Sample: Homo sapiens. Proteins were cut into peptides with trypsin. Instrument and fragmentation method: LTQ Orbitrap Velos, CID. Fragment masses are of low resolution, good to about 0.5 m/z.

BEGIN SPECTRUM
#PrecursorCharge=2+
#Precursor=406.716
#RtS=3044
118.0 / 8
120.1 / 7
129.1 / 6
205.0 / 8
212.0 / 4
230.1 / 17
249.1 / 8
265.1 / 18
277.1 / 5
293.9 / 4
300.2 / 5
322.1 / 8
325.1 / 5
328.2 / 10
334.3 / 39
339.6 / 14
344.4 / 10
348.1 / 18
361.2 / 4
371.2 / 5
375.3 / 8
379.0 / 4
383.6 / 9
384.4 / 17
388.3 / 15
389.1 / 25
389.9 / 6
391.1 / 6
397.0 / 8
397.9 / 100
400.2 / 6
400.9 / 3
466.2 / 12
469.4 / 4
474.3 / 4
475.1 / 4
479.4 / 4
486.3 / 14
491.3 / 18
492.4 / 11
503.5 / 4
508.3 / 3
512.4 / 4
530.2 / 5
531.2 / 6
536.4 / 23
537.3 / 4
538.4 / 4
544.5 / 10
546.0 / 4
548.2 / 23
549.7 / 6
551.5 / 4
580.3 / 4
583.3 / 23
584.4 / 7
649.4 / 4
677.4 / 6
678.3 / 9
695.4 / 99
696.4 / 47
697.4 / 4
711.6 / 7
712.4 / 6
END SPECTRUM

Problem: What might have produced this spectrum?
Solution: TKNFGFV (99%)

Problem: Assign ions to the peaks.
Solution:
y1 118.0
immonium F 120.1
b2-H2O 212.0
b2 230.1
y2 265.1
y3 322.1
parent-H2O^2 397.9
b4-NH3 474.3
b4 491.3
b5-H2O 530.2
b5-NH3 531.2
b5 548.2
y5 583.3
y5 M+1 584.4
b6-H2O 677.4
b6-NH3 678.3
b6 695.4
b6 M+1 696.4